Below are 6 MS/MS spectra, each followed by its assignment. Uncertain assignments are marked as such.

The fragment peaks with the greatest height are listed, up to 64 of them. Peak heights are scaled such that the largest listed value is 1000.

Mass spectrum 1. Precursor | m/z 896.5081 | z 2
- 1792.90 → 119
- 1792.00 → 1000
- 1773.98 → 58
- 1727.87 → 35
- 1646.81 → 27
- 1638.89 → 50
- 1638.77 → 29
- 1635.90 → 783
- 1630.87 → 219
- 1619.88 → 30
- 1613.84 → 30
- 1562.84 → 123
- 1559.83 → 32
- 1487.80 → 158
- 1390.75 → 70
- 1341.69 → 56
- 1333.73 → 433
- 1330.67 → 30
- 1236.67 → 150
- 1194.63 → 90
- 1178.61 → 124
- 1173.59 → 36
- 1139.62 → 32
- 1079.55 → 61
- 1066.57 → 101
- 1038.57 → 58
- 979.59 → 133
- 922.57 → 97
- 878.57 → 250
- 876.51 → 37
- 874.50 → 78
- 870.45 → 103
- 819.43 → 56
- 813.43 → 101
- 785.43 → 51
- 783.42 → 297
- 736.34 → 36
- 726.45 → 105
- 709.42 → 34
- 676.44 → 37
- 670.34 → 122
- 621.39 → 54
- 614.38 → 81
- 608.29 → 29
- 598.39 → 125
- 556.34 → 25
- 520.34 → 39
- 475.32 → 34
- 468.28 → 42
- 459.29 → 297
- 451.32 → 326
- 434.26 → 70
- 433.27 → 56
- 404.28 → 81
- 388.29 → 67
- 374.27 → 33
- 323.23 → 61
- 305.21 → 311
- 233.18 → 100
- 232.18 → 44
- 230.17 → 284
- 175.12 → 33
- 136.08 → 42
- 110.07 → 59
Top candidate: [+304.2071]-PGPPC[+57.0215]GPVQFK[+304.2071]
Estimated confidence: 0.99
Other contenders: -
Mods: a TMTpro tag on the N-terminus, carbamidomethylation on C5 and a TMTpro tag on K11; Share of listed intensity explained: 48%; Residues whose order the peaks leave open: P7-V8
Peak identities:
- 1792.90 → 119 ?
- 1792.00 → 1000 prec
- 1773.98 → 58 ?
- 1727.87 → 35 ?
- 1646.81 → 27 ?
- 1638.89 → 50 ?
- 1638.77 → 29 ?
- 1635.90 → 783 ?
- 1630.87 → 219 ?
- 1619.88 → 30 ?
- 1613.84 → 30 ?
- 1562.84 → 123 ?
- 1559.83 → 32 ?
- 1487.80 → 158 ?
- 1390.75 → 70 y(10)
- 1341.69 → 56 b(10)
- 1333.73 → 433 y(9)
- 1330.67 → 30 ?
- 1236.67 → 150 y(8)
- 1194.63 → 90 b(9)
- 1178.61 → 124 ?
- 1173.59 → 36 ?
- 1139.62 → 32 y(7)
- 1079.55 → 61 ?
- 1066.57 → 101 b(8)
- 1038.57 → 58 a(8)
- 979.59 → 133 y(6)
- 922.57 → 97 y(5)
- 878.57 → 250 ?
- 876.51 → 37 ?
- 874.50 → 78 ?
- 870.45 → 103 b(6)
- 819.43 → 56 ?
- 813.43 → 101 b(5)
- 785.43 → 51 a(5)
- 783.42 → 297 ?
- 736.34 → 36 ?
- 726.45 → 105 y(3)
- 709.42 → 34 y(3)-NH3
- 676.44 → 37 ?
- 670.34 → 122 ?
- 621.39 → 54 ?
- 614.38 → 81 ?
- 608.29 → 29 int. PPC[+57.0215]GPV
- 598.39 → 125 y(2)
- 556.34 → 25 b(3)
- 520.34 → 39 ?
- 475.32 → 34 ?
- 468.28 → 42 ?
- 459.29 → 297 b(2)
- 451.32 → 326 y(1)
- 434.26 → 70 ?
- 433.27 → 56 ?
- 404.28 → 81 ?
- 388.29 → 67 ?
- 374.27 → 33 a(1)
- 323.23 → 61 ?
- 305.21 → 311 cleaved tag
- 233.18 → 100 ?
- 232.18 → 44 ?
- 230.17 → 284 ?
- 175.12 → 33 ?
- 136.08 → 42 ?
- 110.07 → 59 ?

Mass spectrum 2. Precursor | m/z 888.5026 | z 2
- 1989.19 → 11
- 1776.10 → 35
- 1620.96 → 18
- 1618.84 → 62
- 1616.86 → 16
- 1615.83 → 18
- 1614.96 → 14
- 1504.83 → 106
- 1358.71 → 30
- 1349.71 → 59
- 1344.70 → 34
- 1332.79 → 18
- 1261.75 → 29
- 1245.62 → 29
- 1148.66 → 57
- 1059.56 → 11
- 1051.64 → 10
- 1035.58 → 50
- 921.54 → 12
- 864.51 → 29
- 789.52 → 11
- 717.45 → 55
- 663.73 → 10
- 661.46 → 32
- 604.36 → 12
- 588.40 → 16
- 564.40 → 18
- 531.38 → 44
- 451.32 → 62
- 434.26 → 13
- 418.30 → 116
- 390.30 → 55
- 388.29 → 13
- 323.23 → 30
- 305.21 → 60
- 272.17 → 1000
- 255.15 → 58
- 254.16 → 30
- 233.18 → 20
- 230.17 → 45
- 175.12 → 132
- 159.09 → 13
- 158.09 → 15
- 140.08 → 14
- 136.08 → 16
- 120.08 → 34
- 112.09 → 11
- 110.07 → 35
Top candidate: [+304.2071]-ILGEFGNLIAGDPR
Estimated confidence: 0.99
Other contenders: -
Mods: a TMTpro tag on the N-terminus; Share of listed intensity explained: 76%; Termini: one end was not made by the enzyme; Residues whose order the peaks leave open: G11-D12
Peak identities:
- 1989.19 → 11 ?
- 1776.10 → 35 ?
- 1620.96 → 18 ?
- 1618.84 → 62 ?
- 1616.86 → 16 ?
- 1615.83 → 18 ?
- 1614.96 → 14 ?
- 1504.83 → 106 b(12)
- 1358.71 → 30 y(13)
- 1349.71 → 59 ?
- 1344.70 → 34 ?
- 1332.79 → 18 b(10)
- 1261.75 → 29 b(9)
- 1245.62 → 29 y(12)
- 1148.66 → 57 b(8)
- 1059.56 → 11 y(10)
- 1051.64 → 10 ?
- 1035.58 → 50 b(7)
- 921.54 → 12 b(6)
- 864.51 → 29 b(5)
- 789.52 → 11 ?
- 717.45 → 55 b(4)
- 663.73 → 10 ?
- 661.46 → 32 ?
- 604.36 → 12 ?
- 588.40 → 16 b(3)
- 564.40 → 18 ?
- 531.38 → 44 b(2)
- 451.32 → 62 ?
- 434.26 → 13 ?
- 418.30 → 116 b(1)
- 390.30 → 55 a(1)
- 388.29 → 13 ?
- 323.23 → 30 ?
- 305.21 → 60 cleaved tag
- 272.17 → 1000 y(2)
- 255.15 → 58 y(2)-NH3
- 254.16 → 30 y(2)-H2O
- 233.18 → 20 ?
- 230.17 → 45 ?
- 175.12 → 132 y(1)
- 159.09 → 13 ?
- 158.09 → 15 y(1)-NH3
- 140.08 → 14 ?
- 136.08 → 16 ?
- 120.08 → 34 immonium F
- 112.09 → 11 immonium R-NH3
- 110.07 → 35 ?

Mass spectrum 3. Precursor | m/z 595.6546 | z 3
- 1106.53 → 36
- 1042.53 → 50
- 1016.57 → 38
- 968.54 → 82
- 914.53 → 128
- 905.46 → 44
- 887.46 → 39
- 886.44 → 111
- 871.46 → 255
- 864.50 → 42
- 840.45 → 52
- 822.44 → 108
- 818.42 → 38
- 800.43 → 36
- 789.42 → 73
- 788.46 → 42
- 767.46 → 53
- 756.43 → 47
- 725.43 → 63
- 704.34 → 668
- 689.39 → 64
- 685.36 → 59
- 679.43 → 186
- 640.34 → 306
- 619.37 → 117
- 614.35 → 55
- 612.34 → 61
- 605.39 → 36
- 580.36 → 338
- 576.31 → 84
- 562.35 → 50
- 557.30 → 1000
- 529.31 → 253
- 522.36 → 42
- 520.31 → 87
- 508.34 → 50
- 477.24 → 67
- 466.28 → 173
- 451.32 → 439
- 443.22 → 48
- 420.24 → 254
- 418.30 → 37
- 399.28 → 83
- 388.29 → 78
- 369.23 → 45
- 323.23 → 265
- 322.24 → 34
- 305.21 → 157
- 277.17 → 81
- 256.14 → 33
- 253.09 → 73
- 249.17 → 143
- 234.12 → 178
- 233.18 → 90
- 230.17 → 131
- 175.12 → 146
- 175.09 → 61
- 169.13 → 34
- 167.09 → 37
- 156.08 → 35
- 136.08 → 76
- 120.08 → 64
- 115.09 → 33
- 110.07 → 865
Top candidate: [+304.2071]-DHM[+15.9949]ISW[+15.9949]VEK[+304.2071]
Estimated confidence: 0.75
Other contenders: -
Peak identities:
- 1106.53 → 36 b(6)
- 1042.53 → 50 b(6)-CH4SO
- 1016.57 → 38 ?
- 968.54 → 82 y(5)
- 914.53 → 128 ?
- 905.46 → 44 ?
- 887.46 → 39 ?
- 886.44 → 111 b(5)-H2O
- 871.46 → 255 ?
- 864.50 → 42 ?
- 840.45 → 52 b(5)-CH4SO
- 822.44 → 108 ?
- 818.42 → 38 ?
- 800.43 → 36 ?
- 789.42 → 73 ?
- 788.46 → 42 ?
- 767.46 → 53 ?
- 756.43 → 47 ?
- 725.43 → 63 ?
- 704.34 → 668 b(3)
- 689.39 → 64 ?
- 685.36 → 59 ?
- 679.43 → 186 y(3)
- 640.34 → 306 b(3)-CH4SO
- 619.37 → 117 ?
- 614.35 → 55 ?
- 612.34 → 61 ?
- 605.39 → 36 ?
- 580.36 → 338 y(2)
- 576.31 → 84 ?
- 562.35 → 50 y(2)-H2O
- 557.30 → 1000 b(2)
- 529.31 → 253 a(2)
- 522.36 → 42 ?
- 520.31 → 87 ?
- 508.34 → 50 ?
- 477.24 → 67 ?
- 466.28 → 173 ?
- 451.32 → 439 y(1)
- 443.22 → 48 ?
- 420.24 → 254 b(1)
- 418.30 → 37 ?
- 399.28 → 83 ?
- 388.29 → 78 ?
- 369.23 → 45 ?
- 323.23 → 265 ?
- 322.24 → 34 ?
- 305.21 → 157 cleaved tag
- 277.17 → 81 ?
- 256.14 → 33 ?
- 253.09 → 73 ?
- 249.17 → 143 ?
- 234.12 → 178 ?
- 233.18 → 90 ?
- 230.17 → 131 ?
- 175.12 → 146 ?
- 175.09 → 61 ?
- 169.13 → 34 ?
- 167.09 → 37 ?
- 156.08 → 35 ?
- 136.08 → 76 ?
- 120.08 → 64 ?
- 115.09 → 33 ?
- 110.07 → 865 immonium H

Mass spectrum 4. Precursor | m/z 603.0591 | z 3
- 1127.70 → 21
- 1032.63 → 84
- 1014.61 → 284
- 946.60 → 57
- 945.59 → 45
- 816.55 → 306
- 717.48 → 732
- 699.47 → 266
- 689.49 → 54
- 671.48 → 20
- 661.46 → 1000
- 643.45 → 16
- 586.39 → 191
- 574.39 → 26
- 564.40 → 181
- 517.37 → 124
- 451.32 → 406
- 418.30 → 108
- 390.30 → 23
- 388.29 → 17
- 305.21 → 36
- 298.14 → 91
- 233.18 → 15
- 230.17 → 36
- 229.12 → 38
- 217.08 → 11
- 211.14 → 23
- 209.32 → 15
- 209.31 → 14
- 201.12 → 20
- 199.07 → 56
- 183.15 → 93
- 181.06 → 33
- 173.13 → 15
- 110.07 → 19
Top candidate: [+304.2071]-LVSLVESLPLK[+304.2071] selected as M+1
Estimated confidence: 0.99
Other contenders: -
Mods: a TMTpro tag on the N-terminus and a TMTpro tag on K11; Share of listed intensity explained: 94%; Residues whose order the peaks leave open: S3-L4
Peak identities:
- 1127.70 → 21 b(8)-H2O
- 1032.63 → 84 b(7)
- 1014.61 → 284 b(7)-H2O
- 946.60 → 57 b(6) isotope
- 945.59 → 45 b(6)
- 816.55 → 306 b(5)
- 717.48 → 732 b(4)
- 699.47 → 266 b(4)-H2O
- 689.49 → 54 a(4)
- 671.48 → 20 ?
- 661.46 → 1000 y(3)
- 643.45 → 16 y(3)-H2O
- 586.39 → 191 b(3)-H2O
- 574.39 → 26 ?
- 564.40 → 181 y(2)
- 517.37 → 124 b(2)
- 451.32 → 406 y(1)
- 418.30 → 108 b(1)
- 390.30 → 23 a(1)
- 388.29 → 17 ?
- 305.21 → 36 cleaved tag
- 298.14 → 91 ?
- 233.18 → 15 ?
- 230.17 → 36 ?
- 229.12 → 38 int. VE
- 217.08 → 11 int. ES
- 211.14 → 23 int. LP
- 209.32 → 15 ?
- 209.31 → 14 ?
- 201.12 → 20 int. SL
- 199.07 → 56 int. ES-H2O
- 183.15 → 93 int. LP-CO
- 181.06 → 33 ?
- 173.13 → 15 int. SL-CO
- 110.07 → 19 ?

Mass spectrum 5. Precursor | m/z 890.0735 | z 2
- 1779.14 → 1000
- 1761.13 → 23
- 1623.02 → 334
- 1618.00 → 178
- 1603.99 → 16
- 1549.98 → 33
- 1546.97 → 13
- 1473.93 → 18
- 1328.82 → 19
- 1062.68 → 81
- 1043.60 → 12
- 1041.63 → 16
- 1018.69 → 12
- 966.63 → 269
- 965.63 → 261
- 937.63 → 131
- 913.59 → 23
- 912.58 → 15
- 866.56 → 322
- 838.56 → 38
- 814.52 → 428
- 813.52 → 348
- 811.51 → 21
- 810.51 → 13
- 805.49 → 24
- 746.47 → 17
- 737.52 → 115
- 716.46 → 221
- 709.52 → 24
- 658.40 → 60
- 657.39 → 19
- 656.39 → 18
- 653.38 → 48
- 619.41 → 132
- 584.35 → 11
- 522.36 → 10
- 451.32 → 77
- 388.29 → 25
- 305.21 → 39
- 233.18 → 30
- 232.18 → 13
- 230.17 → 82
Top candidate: [+304.2071]-K[+304.2071]EVPPPAK[+304.2071] selected as M+1
Estimated confidence: 0.99
Other contenders: -
Mods: a TMTpro tag on the N-terminus, a TMTpro tag on K1 and a TMTpro tag on K8; Share of listed intensity explained: 56%; Residues whose order the peaks leave open: none
Peak identities:
- 1779.14 → 1000 ?
- 1761.13 → 23 ?
- 1623.02 → 334 ?
- 1618.00 → 178 ?
- 1603.99 → 16 ?
- 1549.98 → 33 ?
- 1546.97 → 13 ?
- 1473.93 → 18 ?
- 1328.82 → 19 ?
- 1062.68 → 81 b(4)
- 1043.60 → 12 ?
- 1041.63 → 16 y(7)
- 1018.69 → 12 ?
- 966.63 → 269 b(3) isotope
- 965.63 → 261 b(3)
- 937.63 → 131 a(3)
- 913.59 → 23 y(6) isotope
- 912.58 → 15 y(6)
- 866.56 → 322 b(2)
- 838.56 → 38 a(2)
- 814.52 → 428 y(5) isotope
- 813.52 → 348 y(5)
- 811.51 → 21 ?
- 810.51 → 13 ?
- 805.49 → 24 ?
- 746.47 → 17 ?
- 737.52 → 115 b(1)
- 716.46 → 221 y(4)
- 709.52 → 24 a(1)
- 658.40 → 60 ?
- 657.39 → 19 ?
- 656.39 → 18 ?
- 653.38 → 48 ?
- 619.41 → 132 y(3)
- 584.35 → 11 ?
- 522.36 → 10 y(2)
- 451.32 → 77 y(1)
- 388.29 → 25 ?
- 305.21 → 39 cleaved tag
- 233.18 → 30 ?
- 232.18 → 13 ?
- 230.17 → 82 ?

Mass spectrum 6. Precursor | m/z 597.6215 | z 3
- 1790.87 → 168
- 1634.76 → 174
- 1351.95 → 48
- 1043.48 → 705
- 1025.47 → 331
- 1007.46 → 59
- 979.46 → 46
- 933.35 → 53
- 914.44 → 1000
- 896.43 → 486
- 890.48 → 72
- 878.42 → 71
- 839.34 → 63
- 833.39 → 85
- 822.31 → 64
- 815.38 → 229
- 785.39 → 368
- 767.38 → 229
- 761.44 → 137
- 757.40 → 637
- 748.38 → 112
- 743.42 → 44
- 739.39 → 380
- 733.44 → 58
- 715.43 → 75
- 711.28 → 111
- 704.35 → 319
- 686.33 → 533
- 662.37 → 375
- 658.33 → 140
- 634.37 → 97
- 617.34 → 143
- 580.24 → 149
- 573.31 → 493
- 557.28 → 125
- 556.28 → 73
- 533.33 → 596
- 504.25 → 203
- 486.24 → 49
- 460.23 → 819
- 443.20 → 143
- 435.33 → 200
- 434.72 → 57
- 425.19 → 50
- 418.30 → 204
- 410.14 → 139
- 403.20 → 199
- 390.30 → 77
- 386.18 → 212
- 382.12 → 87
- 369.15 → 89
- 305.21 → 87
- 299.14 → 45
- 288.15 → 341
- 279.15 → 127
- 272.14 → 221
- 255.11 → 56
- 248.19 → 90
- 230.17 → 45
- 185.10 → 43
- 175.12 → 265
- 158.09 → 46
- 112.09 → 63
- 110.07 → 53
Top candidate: [+304.2071]-IDEVEEMLTNNR with an aluminium ion in place of three protons (+23.958 Da); the site is not settled
Estimated confidence: 0.90
Other contenders: -
Peak identities:
- 1790.87 → 168 ?
- 1634.76 → 174 ?
- 1351.95 → 48 ?
- 1043.48 → 705 b(6)
- 1025.47 → 331 b(6)-H2O
- 1007.46 → 59 ?
- 979.46 → 46 ?
- 933.35 → 53 ?
- 914.44 → 1000 b(5)
- 896.43 → 486 b(5)-H2O
- 890.48 → 72 ?
- 878.42 → 71 ?
- 839.34 → 63 ?
- 833.39 → 85 ?
- 822.31 → 64 ?
- 815.38 → 229 ?
- 785.39 → 368 b(4)
- 767.38 → 229 b(4)-H2O
- 761.44 → 137 ?
- 757.40 → 637 a(4)
- 748.38 → 112 y(6)
- 743.42 → 44 ?
- 739.39 → 380 ?
- 733.44 → 58 ?
- 715.43 → 75 ?
- 711.28 → 111 ?
- 704.35 → 319 ?
- 686.33 → 533 b(3)
- 662.37 → 375 ?
- 658.33 → 140 a(3)
- 634.37 → 97 ?
- 617.34 → 143 y(5)
- 580.24 → 149 ?
- 573.31 → 493 ?
- 557.28 → 125 b(2)
- 556.28 → 73 ?
- 533.33 → 596 ?
- 504.25 → 203 y(4)
- 486.24 → 49 y(4)-H2O
- 460.23 → 819 ?
- 443.20 → 143 ?
- 435.33 → 200 ?
- 434.72 → 57 ?
- 425.19 → 50 ?
- 418.30 → 204 b(1)
- 410.14 → 139 ?
- 403.20 → 199 y(3)
- 390.30 → 77 a(1)
- 386.18 → 212 y(3)-NH3
- 382.12 → 87 ?
- 369.15 → 89 ?
- 305.21 → 87 cleaved tag
- 299.14 → 45 ?
- 288.15 → 341 ?
- 279.15 → 127 ?
- 272.14 → 221 y(2)-NH3
- 255.11 → 56 ?
- 248.19 → 90 ?
- 230.17 → 45 ?
- 185.10 → 43 ?
- 175.12 → 265 y(1)
- 158.09 → 46 y(1)-NH3
- 112.09 → 63 immonium R-NH3
- 110.07 → 53 ?

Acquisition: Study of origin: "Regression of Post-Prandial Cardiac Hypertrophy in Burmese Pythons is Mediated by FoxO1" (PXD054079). Organism: Python bivittatus. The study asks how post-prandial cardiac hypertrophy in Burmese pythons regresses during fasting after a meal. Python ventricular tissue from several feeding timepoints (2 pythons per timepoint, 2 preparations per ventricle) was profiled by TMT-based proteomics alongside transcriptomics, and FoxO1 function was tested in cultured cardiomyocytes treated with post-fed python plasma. The sample was digested using trypsin. Note that the instrument was Q Exactive HF-X. Where isotope peaks gave a fragment's charge, it was converted to its singly charged m/z.